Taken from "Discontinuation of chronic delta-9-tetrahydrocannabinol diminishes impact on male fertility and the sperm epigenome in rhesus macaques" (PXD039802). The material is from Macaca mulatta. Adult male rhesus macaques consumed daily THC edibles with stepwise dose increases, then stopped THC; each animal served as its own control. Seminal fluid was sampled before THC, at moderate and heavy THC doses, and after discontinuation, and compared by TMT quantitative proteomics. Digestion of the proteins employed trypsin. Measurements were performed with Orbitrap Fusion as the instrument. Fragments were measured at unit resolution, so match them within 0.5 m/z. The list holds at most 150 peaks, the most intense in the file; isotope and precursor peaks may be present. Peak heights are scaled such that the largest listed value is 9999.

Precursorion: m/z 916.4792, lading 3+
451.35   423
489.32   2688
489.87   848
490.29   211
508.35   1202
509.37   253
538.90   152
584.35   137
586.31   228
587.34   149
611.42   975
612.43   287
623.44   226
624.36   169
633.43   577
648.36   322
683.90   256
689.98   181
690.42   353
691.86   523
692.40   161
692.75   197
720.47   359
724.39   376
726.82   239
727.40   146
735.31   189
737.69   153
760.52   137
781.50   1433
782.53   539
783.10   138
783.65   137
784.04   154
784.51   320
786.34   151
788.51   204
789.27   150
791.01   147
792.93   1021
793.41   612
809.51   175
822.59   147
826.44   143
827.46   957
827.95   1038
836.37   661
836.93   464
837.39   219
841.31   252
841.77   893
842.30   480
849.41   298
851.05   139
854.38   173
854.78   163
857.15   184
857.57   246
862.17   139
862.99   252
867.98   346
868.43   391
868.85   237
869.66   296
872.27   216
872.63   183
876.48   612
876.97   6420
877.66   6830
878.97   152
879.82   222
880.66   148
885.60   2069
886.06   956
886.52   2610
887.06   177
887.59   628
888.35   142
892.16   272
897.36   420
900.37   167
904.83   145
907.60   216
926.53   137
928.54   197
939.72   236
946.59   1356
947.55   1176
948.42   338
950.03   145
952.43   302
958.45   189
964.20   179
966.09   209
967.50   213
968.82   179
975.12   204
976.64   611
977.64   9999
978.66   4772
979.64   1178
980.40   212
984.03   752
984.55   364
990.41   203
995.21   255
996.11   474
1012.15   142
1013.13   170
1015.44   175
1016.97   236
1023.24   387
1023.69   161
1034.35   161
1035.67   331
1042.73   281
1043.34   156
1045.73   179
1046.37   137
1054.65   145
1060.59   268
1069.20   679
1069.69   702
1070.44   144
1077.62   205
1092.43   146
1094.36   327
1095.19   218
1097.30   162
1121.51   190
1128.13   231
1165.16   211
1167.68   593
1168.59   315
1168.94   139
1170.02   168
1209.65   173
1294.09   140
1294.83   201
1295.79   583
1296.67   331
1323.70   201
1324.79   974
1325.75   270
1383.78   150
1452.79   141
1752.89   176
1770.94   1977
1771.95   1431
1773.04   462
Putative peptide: (tmtpro)-SQISSC(cam)SLQSSDSVPVGLC(cam)K(tmtpro)
How sure: very high, 99%
Modified residues: a TMTpro tag on the N-terminus, carbamidomethylation on C6, carbamidomethylation on C19 and a TMTpro tag on K20; Bonds covered: 11 of 19; Residues whose order the peaks leave open: S1-I3, S5-C6, S7-L8, S10-D12, S13-V14, P15-V16
Ions assigned: y1 at 451.35 | y2 at 611.42 | y3 at 724.39 | y4 at 781.50 | y6 at 977.64 | y6^2 at 489.32 | b3 at 633.43 | b4 at 720.47 | b6 at 967.50 | b8 at 1167.68 | b9 at 1295.79 | b12^2 at 792.93 | b14 at 1770.94 | b14^2 at 886.06 | b18^2 at 1069.20 | b13-H2O^2 at 827.46 | b14-H2O^2 at 876.97 | y2+i at 612.43 | y4+i at 782.53 | y6+i at 978.66 | b8+i at 1168.59 | b9+i at 1296.67 | b14+i at 1771.95